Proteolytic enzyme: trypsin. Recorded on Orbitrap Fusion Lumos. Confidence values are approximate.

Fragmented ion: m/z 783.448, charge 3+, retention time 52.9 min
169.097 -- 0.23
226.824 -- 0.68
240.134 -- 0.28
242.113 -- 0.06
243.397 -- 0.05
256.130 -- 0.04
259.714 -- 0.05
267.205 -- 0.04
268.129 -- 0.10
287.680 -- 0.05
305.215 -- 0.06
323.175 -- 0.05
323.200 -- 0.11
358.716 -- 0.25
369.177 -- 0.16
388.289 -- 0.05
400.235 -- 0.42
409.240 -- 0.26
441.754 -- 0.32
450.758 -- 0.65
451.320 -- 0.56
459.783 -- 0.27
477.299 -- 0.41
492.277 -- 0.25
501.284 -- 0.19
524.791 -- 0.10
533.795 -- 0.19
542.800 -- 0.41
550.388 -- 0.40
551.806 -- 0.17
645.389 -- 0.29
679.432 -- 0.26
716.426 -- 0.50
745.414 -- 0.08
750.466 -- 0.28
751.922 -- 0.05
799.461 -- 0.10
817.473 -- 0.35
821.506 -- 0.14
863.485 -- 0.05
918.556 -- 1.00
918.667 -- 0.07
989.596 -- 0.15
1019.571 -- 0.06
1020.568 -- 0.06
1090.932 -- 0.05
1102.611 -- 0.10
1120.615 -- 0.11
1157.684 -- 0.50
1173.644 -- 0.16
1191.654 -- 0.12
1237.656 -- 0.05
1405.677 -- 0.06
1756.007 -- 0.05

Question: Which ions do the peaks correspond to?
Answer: y1 (451.320), y2 (550.388), y3 (679.432), y4 (750.466), y5 (821.506), y6 (918.556), y6++ (459.783), y7 (989.596), y9 (1157.684), b2 (477.299), b4 (645.389), b5 (716.426), b6 (817.473), b8 (1019.571), b9 (1120.615), b10 (1191.654), b6-H2O (799.461), b9-H2O (1102.611), b10-H2O (1173.644), internal AP (169.097), internal APA (240.134), internal PAAE (369.177), intact tag (305.215), b8 M+1 (1020.568)

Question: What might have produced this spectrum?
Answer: (+304.21)-TAPAATTTTAPAAPAAEVK(+304.21) (0.99)

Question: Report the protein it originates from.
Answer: Uncharacterized protein (Bd2577, Q6MK36), residues 22 to 40.

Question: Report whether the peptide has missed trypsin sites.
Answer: Missed cleavages: none.

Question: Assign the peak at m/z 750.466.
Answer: The ion y4 accounts for m/z 750.466: the last 4 residues (AEVK), charge 1+.